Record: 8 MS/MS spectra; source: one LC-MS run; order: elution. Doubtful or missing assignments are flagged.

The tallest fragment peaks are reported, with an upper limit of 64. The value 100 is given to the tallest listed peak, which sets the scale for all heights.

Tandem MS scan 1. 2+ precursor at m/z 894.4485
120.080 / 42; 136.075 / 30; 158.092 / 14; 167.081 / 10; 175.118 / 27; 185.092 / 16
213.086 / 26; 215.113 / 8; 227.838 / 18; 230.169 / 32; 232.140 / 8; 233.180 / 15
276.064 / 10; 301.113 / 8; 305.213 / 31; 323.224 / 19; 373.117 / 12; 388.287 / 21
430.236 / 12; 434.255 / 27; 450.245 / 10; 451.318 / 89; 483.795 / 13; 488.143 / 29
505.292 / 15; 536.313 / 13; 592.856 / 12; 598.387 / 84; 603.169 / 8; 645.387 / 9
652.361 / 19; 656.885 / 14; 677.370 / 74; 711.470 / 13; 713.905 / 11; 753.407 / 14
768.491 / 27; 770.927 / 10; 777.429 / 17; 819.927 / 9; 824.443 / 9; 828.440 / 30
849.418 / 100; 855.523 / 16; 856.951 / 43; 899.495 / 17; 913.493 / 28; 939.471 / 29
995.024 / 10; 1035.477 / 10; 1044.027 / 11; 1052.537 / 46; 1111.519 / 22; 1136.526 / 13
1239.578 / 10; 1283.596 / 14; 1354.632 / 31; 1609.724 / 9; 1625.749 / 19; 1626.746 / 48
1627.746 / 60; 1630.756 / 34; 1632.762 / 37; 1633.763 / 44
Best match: [TMTpro]-EAFTADGDQVFAGR [99%]
Interpreted peaks:
- imm. F, 120.080
- y1-NH3, 158.092
- y1, 175.118
- y2-NH3, 215.113
- y2, 232.140
- int(GDQ), 301.113
- intact tag, 305.213
- b1, 434.255
- y4, 450.245
- b2, 505.292
- b3, 652.361
- y6, 677.370
- b4, 753.407
- b5, 824.443
- y8, 849.418
- b6, 939.471
- y10, 1035.477
- b8, 1111.519
- y11, 1136.526
- b9, 1239.578
- y12, 1283.596
- y13, 1354.632

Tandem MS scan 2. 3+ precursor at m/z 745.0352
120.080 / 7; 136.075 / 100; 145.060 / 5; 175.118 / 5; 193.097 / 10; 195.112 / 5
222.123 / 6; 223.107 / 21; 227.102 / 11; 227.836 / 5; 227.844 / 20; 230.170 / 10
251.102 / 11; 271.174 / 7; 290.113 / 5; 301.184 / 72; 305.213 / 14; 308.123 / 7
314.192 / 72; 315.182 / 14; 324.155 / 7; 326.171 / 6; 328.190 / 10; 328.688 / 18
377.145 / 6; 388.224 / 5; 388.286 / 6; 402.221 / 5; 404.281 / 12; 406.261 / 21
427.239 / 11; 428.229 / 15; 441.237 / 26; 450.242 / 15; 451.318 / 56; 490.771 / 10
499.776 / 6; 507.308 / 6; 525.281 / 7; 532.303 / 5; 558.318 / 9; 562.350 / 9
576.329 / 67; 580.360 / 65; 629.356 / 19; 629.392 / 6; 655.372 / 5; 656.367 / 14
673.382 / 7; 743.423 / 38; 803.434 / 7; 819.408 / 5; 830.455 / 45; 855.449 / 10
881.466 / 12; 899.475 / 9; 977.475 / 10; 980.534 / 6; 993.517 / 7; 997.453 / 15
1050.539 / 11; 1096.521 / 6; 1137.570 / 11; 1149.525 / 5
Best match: [TMTpro]-TTS[Phospho]PPEVSGYSYEK[TMTpro] [98%]
Interpreted peaks:
- imm. Y, 136.075
- int(SG), 145.060
- int(PP), 195.112
- int(YS-CO), 223.107
- int(PE), 227.102
- int(YS), 251.102
- int(SGY-H2O), 290.113
- intact tag, 305.213
- int(SGY), 308.123
- int(PPE), 324.155
- int(PEV), 326.171
- b1, 406.261
- y1, 451.318
- b2, 507.308
- y2-H2O, 562.350
- b3-H3PO4, 576.329
- y2, 580.360
- b4-H3PO4, 673.382
- y3, 743.423
- y4, 830.455
- b6-H3PO4, 899.475
- y5, 993.517
- b6, 997.453
- y6, 1050.539
- b7, 1096.521
- y7, 1137.570

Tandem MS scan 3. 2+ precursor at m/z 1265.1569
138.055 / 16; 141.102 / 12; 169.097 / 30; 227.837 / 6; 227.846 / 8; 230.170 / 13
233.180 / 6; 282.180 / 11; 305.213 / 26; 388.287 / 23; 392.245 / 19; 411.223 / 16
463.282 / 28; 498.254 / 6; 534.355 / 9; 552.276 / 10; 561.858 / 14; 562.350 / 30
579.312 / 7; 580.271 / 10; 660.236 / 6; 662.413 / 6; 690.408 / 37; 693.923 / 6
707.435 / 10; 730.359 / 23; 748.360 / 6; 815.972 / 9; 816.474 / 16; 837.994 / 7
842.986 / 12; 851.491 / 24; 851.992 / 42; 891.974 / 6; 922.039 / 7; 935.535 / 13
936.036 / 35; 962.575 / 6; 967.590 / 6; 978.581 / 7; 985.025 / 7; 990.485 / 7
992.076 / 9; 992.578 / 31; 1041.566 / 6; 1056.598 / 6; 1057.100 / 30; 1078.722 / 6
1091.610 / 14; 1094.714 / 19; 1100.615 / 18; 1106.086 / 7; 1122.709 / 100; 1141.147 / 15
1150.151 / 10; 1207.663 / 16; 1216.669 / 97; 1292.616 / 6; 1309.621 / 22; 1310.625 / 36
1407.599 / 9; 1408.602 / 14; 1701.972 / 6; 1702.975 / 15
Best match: [TMTpro]-SAVQK[TMTpro]PPSTGS[Phospho]APAIESVD [45%] / [TMTpro]-SAVQK[TMTpro]PPS[Phospho]TGSAPAIESVD [30%] / [TMTpro]-SAVQK[TMTpro]PPST[Phospho]GSAPAIESVD [25%]
Localization is not certain.
Interpreted peaks (top candidate):
- int(PAI), 282.180
- intact tag, 305.213
- b1, 392.245
- int(PAIE), 411.223
- b2, 463.282
- int(PAIES), 498.254
- a3, 534.355
- b3, 562.350
- a4, 662.413
- b4, 690.408
- y7, 730.359
- b11-H3PO4++, 815.972
- b11-H3PO4++ isotope, 816.474
- b12-H3PO4++, 851.491
- b12-H3PO4++ isotope, 851.992
- b14-H3PO4++, 935.535
- y17-H3PO4++, 985.025
- b15-H3PO4++, 992.076
- b16-H3PO4++, 1056.598
- a5, 1094.714
- b5, 1122.709
- y14-H3PO4, 1309.621
- y14, 1407.599
- y14 isotope, 1408.602
- b12-H3PO4, 1701.972

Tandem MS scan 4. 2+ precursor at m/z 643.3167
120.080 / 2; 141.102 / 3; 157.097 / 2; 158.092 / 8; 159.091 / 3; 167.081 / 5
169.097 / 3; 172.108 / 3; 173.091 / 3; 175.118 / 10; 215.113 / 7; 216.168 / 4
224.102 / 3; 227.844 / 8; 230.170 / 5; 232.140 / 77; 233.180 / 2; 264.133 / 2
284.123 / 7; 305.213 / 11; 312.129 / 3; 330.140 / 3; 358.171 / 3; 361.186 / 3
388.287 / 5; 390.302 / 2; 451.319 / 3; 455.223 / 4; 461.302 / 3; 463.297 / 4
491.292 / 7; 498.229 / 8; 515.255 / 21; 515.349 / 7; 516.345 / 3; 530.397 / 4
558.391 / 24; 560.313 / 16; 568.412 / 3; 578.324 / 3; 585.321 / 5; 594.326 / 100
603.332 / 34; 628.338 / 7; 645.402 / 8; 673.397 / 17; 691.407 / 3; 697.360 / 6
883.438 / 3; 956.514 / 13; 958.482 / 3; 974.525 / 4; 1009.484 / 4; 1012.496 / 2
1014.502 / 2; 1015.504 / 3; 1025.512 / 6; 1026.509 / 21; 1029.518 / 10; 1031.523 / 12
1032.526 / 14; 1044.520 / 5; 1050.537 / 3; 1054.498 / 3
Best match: [TMTpro]-WS[Phospho]IPADGR [99%]
Interpreted peaks:
- int(PA-CO), 141.102
- y1-NH3, 158.092
- imm. W, 159.091
- int(PA), 169.097
- y1, 175.118
- y2-NH3, 215.113
- y2, 232.140
- int(PAD), 284.123
- intact tag, 305.213
- y3-NH3, 330.140
- a1, 463.297
- b1, 491.292
- y5-NH3, 498.229
- y5, 515.255
- b2-H3PO4, 560.313
- precursor-H3PO4++, 594.326
- y6, 628.338
- b3-H3PO4, 673.397
- y7-H3PO4, 697.360
- b6-H3PO4, 956.514
- b6, 1054.498

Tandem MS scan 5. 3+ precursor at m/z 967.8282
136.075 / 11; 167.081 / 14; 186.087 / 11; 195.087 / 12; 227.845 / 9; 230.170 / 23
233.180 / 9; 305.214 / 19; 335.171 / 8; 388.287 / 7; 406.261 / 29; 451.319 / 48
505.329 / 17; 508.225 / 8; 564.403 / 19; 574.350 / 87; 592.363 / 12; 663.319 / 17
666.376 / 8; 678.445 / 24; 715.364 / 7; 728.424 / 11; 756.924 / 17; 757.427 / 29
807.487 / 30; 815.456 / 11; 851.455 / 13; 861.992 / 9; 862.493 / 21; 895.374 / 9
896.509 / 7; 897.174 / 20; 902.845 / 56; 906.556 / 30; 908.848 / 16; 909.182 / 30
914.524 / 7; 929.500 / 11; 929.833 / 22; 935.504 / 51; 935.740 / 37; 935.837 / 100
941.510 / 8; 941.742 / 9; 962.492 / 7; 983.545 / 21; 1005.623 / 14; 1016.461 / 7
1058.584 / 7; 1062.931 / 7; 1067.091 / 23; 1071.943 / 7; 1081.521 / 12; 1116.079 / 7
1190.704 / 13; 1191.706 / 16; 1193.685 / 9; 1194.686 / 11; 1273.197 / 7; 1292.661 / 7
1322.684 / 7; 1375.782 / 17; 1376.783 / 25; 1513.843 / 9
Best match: [TMTpro]-TVSPGS[Phospho]VS[Phospho]PIHGQGQVVENLK[TMTpro] [50%] / [TMTpro]-TVS[Phospho]PGSVS[Phospho]PIHGQGQVVENLK[TMTpro] [45%]
Localization is not certain.
Interpreted peaks (top candidate):
- intact tag, 305.214
- b1, 406.261
- y1, 451.319
- b2, 505.329
- y2, 564.403
- b3-H2O, 574.350
- b3, 592.363
- y3, 678.445
- b5-H2O, 728.424
- y11++, 756.924
- y11++ isotope, 757.427
- y4, 807.487
- b6-H3PO4, 815.456
- y13++, 861.992
- y14-H3PO4++, 896.509
- y5, 906.556
- b7-H3PO4, 914.524
- y6, 1005.623
- b8-H3PO4, 1081.521
- y8, 1190.704
- y8 isotope, 1191.706
- y10, 1375.782
- y10 isotope, 1376.783

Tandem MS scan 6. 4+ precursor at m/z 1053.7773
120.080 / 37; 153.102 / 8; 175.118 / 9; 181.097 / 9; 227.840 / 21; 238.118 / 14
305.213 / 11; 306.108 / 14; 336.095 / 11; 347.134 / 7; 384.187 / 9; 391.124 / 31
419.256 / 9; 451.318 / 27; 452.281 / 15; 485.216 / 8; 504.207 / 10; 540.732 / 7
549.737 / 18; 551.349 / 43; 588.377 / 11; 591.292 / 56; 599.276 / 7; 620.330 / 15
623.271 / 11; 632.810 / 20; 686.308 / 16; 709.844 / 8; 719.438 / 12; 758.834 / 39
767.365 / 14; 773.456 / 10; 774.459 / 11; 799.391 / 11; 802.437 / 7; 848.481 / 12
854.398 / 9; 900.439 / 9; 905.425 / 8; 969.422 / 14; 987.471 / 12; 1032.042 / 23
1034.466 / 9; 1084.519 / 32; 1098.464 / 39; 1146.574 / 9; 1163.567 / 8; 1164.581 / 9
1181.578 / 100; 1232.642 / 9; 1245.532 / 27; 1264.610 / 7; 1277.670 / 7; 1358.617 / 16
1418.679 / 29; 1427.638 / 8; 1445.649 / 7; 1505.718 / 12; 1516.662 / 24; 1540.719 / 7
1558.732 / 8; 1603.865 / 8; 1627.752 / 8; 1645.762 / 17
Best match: [TMTpro]-FVPAENDSILM[Oxidation]NPAQDGEVQLS[Phospho]QNDDK[TMTpro]TK[TMTpro] [50%] / [TMTpro]-FVPAENDSILM[Oxidation]NPAQDGEVQLSQNDDK[TMTpro]T[Phospho]K[TMTpro] [35%]
Localization is not certain.
Interpreted peaks (top candidate):
- imm. F, 120.080
- intact tag, 305.213
- y1, 451.318
- b1, 452.281
- b2, 551.349
- b4, 719.438
- b5, 848.481
- b8-H2O, 1146.574
- b8, 1164.581
- b9, 1277.670

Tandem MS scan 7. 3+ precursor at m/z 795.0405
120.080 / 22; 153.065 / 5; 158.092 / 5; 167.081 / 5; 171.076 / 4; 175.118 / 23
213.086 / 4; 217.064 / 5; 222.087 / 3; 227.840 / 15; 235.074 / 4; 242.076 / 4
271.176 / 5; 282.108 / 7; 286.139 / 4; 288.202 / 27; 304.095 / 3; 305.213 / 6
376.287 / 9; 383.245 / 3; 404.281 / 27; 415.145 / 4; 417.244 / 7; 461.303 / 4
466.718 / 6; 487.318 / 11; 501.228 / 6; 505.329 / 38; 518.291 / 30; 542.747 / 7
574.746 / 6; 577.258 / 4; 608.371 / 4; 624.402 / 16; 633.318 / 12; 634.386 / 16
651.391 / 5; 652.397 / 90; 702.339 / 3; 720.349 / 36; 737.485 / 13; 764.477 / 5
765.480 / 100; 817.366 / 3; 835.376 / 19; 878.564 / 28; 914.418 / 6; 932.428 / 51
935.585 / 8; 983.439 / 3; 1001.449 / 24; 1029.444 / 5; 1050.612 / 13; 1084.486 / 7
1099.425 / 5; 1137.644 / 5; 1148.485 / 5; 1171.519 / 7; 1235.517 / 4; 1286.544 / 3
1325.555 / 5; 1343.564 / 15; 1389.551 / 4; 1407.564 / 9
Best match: [TMTpro]-VTFLIGDSM[Oxidation]S[Phospho]PDSDTELR [99%]
Interpreted peaks:
- imm. F, 120.080
- y1-NH3, 158.092
- y1, 175.118
- int(PD), 213.086
- int(SM[Oxidation]-H2O), 217.064
- int(SM[Oxidation]), 235.074
- y2-NH3, 271.176
- int(IGD), 286.139
- y2, 288.202
- intact tag, 305.213
- a1, 376.287
- b1, 404.281
- int(PDSD), 415.145
- y3, 417.244
- y8++, 466.718
- b2-H2O, 487.318
- y9-H3PO4++, 501.228
- b2, 505.329
- y4, 518.291
- y10-H3PO4++, 574.746
- a3, 624.402
- y5, 633.318
- b3-H2O, 634.386
- b3, 652.397
- y6-H2O, 702.339
- y6, 720.349
- a4, 737.485
- b4, 765.480
- y7-H2O, 817.366
- y7, 835.376
- b5, 878.564
- y8-H2O, 914.418
- y8, 932.428
- b6, 935.585
- y9-H3PO4, 1001.449
- b7, 1050.612
- y9, 1099.425
- b8, 1137.644
- y10-H3PO4, 1148.485
- y11-H3PO4, 1235.517
- y13-H3PO4, 1407.564

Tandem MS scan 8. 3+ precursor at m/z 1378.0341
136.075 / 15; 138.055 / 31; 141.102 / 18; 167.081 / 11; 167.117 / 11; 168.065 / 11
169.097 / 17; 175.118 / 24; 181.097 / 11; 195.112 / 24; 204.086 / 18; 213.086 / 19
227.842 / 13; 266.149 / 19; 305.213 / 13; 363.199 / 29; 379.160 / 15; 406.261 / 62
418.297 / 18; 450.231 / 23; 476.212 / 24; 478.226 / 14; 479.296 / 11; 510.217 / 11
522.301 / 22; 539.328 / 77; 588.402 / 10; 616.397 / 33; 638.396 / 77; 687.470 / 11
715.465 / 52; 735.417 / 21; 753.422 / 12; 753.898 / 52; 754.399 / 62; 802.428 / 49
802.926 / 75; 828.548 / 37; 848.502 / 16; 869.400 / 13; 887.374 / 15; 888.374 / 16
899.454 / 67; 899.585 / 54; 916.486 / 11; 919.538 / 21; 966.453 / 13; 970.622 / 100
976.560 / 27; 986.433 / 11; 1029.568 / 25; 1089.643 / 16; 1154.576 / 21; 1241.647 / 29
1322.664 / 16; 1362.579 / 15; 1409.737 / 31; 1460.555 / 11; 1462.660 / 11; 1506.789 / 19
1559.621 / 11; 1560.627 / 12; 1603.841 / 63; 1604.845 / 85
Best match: [TMTpro]-TPLVLAAPPPDS[Phospho]PPAEDVYDVPPPAPDLYDVPPGLR [90%]
Interpreted peaks:
- imm. Y, 136.075
- int(AP-CO), 141.102
- int(PP-CO), 167.117
- int(AP), 169.097
- y1, 175.118
- int(PP), 195.112
- int(PD), 213.086
- int(APP), 266.149
- intact tag, 305.213
- int(APPP), 363.199
- b1, 406.261
- y8-NH3++, 450.231
- int(PPAPD), 478.226
- int(PPAED), 510.217
- y5-NH3, 522.301
- y5, 539.328
- a3, 588.402
- b3, 616.397
- y6, 638.396
- a4, 687.470
- b4, 715.465
- y7-H2O, 735.417
- y7, 753.422
- y14++, 753.898
- y14++ isotope, 754.399
- y15++, 802.428
- y15++ isotope, 802.926
- b5, 828.548
- y8-NH3, 899.454
- b6, 899.585
- y8, 916.486
- b7, 970.622
- y9, 1029.568
- y11, 1241.647
- y13, 1409.737
- y14, 1506.789
- y15, 1603.841
- y15 isotope, 1604.845

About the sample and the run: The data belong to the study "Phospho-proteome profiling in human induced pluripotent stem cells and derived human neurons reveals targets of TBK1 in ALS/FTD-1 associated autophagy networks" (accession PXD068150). Sample: Homo sapiens. Cell pellets lysed in guanidine HCl, reduced, alkylated, LysC/trypsin digested, TMTpro 18-plex labelled and pooled; TiO2 phosphopeptide enrichment with flow-through kept; high-pH reversed-phase fractionation; Orbitrap LC-MS/MS with HCD MS2. Sample details: method: TMTpro 18-plex, Orbitrap HCD MS2. Digestion: trypsin. Fragmentation mode: HCD.